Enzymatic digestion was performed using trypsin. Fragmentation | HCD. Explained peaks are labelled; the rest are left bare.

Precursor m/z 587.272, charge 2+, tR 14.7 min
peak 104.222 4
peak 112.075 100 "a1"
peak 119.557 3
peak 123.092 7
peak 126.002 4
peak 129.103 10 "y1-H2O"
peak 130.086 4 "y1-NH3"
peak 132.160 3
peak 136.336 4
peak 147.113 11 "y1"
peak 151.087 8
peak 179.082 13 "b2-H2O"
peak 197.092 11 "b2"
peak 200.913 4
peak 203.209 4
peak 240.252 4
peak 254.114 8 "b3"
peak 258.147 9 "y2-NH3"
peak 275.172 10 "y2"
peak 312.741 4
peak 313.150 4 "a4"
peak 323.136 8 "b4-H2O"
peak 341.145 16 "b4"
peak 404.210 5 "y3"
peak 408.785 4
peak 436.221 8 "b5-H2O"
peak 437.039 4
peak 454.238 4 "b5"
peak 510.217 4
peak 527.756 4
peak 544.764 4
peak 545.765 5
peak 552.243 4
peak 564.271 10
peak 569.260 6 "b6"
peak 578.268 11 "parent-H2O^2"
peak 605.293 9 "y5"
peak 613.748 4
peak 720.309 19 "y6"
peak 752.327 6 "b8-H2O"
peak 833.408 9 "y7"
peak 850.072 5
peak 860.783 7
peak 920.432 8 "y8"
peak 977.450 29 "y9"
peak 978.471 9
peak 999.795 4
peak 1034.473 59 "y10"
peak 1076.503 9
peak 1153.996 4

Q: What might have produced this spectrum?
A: (ac)-PGGSLDNSEQK
Reliability: 99%
Other contenders: none in contention

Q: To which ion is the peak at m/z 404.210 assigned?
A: The signal at m/z 404.210 corresponds to y3, namely the last 3 residues (EQK), charge 1+.

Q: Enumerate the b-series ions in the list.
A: b2, b3, b4, b5 and b6.